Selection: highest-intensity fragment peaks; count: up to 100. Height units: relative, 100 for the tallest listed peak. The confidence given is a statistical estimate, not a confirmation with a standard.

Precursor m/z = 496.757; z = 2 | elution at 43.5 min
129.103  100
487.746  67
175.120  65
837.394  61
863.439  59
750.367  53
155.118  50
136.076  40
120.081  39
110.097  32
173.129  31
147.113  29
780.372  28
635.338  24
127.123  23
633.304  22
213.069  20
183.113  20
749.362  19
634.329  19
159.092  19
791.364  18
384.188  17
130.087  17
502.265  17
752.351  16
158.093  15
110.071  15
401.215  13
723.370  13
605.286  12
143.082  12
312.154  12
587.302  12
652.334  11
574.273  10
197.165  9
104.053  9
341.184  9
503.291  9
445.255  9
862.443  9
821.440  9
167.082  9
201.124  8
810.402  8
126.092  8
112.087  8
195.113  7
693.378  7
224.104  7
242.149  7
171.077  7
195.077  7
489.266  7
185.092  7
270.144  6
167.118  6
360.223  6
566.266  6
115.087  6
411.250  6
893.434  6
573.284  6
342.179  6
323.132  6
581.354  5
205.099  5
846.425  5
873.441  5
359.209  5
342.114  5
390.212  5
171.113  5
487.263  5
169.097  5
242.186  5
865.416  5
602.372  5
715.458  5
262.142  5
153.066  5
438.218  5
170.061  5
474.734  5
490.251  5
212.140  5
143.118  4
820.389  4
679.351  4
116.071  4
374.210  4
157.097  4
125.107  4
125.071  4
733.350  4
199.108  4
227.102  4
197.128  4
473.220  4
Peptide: [Delta:H(2)C(2)]-VGSAYENVK, 0.65 or none of these, 0.35
What each peak is:
126.092  b1
129.103  y1-H2O
130.087  y1-NH3
136.076  Y immonium
147.113  y1
155.118  a2
183.113  b2
242.149  a3
270.144  b3
341.184  b4
360.223  y3
487.746  parent-H2O^2+
489.266  y4
634.329  y5-H2O
652.334  y5
723.370  y6
810.402  y7

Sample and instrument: Sample origin: Bombyx mori. The proteins were cleaved with trypsin. Spectra were recorded on Orbitrap Exploris 480 using HCD fragmentation.